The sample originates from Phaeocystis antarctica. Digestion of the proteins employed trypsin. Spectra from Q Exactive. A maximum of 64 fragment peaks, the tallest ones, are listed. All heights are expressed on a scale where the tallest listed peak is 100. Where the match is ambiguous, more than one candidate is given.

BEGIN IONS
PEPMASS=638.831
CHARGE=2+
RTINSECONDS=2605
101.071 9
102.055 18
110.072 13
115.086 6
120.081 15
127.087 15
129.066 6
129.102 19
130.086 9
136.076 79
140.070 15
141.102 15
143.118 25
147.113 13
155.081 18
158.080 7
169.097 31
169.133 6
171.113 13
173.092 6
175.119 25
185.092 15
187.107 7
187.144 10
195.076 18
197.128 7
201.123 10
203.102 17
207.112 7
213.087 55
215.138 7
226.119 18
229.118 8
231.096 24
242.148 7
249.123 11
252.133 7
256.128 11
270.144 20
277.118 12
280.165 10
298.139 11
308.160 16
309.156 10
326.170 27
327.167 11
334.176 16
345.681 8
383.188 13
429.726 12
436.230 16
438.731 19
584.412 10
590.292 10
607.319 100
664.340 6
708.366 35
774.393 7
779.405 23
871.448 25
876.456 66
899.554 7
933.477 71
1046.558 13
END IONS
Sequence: ETLGPATPTSFR
Estimated probability: 0.99
Formula: C56H89N15O19 | Calculated monoisotopic mass: 1275.6459 Da | Explained intensity: 64% | Backbone bonds with an ion: 7 of 11 | From protein: Protein kinase domain-containing protein (PANT1444_LOCUS18607, A0A7S0HZJ0) | Protein positions: 533-544 | Residues the ladder does not order: E1-T2, P8-F11
Peaks accounted for: 102.055 [a1]; 120.081 [imm(F)]; 127.087 [internal GP-CO]; 141.102 [internal PA-CO]; 143.118 [internal LG-CO]; 155.081 [internal GP]; 169.097 [internal PA]; 171.113 [internal LG]; 173.092 [internal AT]; 175.119 [y1]; 187.144 [internal TL-CO]; 197.128 [internal TL-H2O]; 203.102 [a2]; 213.087 [b2-H2O]; 215.138 [internal TL]; 226.119 [internal GPA]; 231.096 [b2]; 252.133 [internal PAT-H2O]; 270.144 [internal PAT]; 326.170 [b3-H2O]; 327.167 [internal GPAT]; 345.681 [y6-H2O++]; 383.188 [b4-H2O]; 429.726 [y8-H2O++]; 438.731 [y8++]; 590.292 [y5-NH3]; 607.319 [y5]; 708.366 [y6]; 779.405 [y7]; 876.456 [y8]; 933.477 [y9]; 1046.558 [y10]